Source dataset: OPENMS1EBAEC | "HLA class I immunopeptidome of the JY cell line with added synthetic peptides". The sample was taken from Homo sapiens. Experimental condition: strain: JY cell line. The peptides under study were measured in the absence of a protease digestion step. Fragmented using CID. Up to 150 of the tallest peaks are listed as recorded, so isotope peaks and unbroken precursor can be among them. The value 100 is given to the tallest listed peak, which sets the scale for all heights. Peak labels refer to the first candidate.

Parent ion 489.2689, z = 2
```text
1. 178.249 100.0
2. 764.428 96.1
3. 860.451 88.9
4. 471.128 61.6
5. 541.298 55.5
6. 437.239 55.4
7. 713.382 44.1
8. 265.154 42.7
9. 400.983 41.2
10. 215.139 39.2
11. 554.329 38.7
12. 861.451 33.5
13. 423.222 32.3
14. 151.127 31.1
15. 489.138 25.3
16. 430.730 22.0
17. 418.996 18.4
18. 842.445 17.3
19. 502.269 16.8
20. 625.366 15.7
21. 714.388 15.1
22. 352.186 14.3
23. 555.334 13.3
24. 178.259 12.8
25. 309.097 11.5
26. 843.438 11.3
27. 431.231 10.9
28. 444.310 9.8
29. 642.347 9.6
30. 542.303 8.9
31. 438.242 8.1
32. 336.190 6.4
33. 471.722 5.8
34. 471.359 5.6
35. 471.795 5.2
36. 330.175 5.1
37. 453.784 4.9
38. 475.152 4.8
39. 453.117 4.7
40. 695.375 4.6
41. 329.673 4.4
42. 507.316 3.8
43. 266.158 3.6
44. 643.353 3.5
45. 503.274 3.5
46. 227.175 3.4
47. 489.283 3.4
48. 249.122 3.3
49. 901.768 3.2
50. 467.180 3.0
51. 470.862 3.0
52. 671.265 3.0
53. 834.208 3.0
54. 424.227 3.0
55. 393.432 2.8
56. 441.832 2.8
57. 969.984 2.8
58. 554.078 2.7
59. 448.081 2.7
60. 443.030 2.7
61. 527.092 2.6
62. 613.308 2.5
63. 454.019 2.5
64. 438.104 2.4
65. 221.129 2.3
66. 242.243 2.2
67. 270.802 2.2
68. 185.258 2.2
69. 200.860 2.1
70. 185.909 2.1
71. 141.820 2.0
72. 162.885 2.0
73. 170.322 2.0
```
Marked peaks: 265.154 is y2+ +FV, 336.190 is y3+ +A, 437.239 is y4+ +T, 227.175 is b2+ +IL, 541.298 is b5+ +DAQ, 642.347 is b6+ +T, 713.382 is b7+ +A, 860.451 is b8+ +F, 695.375 is b7-H2O+, 842.445 is b8-H2O+, 266.158 is y2+ isotope, 438.242 is y4+ isotope, 542.303 is b5+ isotope, 643.353 is b6+ isotope, 714.388 is b7+ isotope, 861.451 is b8+ isotope
First choice: ILDAQTAFV, probability 99%
Mods: none | Calculated mass: 976.5229 Da | Precursor mass error: +0.3 ppm | Bond coverage: 5 of 8 | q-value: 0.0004 | Source protein: Multidrug resistance-associated protein 1 (ABCC1, P33527) | Location: 576-584 | Order not fixed by the main ion series: D3-Q5